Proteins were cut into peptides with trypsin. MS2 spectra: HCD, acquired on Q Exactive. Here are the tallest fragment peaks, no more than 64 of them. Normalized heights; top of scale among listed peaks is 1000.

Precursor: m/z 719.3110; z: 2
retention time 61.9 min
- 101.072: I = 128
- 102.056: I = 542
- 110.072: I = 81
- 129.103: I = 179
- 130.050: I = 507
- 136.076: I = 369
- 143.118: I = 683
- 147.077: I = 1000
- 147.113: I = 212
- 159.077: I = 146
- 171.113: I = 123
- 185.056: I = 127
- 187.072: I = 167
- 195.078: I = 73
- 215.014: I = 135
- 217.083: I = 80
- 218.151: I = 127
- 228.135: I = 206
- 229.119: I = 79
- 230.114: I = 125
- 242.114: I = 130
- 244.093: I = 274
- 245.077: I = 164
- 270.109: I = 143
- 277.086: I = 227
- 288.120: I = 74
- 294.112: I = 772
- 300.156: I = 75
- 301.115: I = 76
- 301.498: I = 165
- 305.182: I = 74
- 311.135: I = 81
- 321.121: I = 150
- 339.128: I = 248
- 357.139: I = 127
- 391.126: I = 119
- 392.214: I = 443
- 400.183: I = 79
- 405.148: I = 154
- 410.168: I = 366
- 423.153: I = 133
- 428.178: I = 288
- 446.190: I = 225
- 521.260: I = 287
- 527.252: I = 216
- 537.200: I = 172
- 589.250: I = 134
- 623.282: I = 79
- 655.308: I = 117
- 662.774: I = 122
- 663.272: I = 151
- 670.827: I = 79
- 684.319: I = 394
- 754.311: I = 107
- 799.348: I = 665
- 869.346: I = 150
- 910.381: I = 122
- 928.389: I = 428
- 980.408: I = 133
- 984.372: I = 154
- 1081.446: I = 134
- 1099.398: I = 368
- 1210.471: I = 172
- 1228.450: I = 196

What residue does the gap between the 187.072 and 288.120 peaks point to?
The interval measures 101.048 and matches threonine (T), residue mass 101.048.

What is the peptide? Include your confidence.
* EGTSAVENLNEM[Oxidation]Q (confidence 0.99)

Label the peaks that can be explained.
- 147.077: y1
- 294.112: y2
- 423.153: y3
- 537.200: y4
- 187.072: b2
- 288.120: b3
- 446.190: b5
- 130.050: y1-17
- 230.114: y2-64
- 277.086: y2-17
- 405.148: y3-18
- 270.109: b3-18
- 357.139: b4-18
- 428.178: b5-18
- 527.252: b6-18
- 102.056: a1
- 159.077: a2
- 300.156: internal-AVE
- 391.126: internal-NEM[Oxidation]
- 101.072: Q immonium

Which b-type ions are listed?
b2, b3 and b5.

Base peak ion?
That's y1 at m/z 147.077, in other words the last residue (Q), charge 1+.

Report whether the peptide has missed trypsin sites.
Missed sites: 0.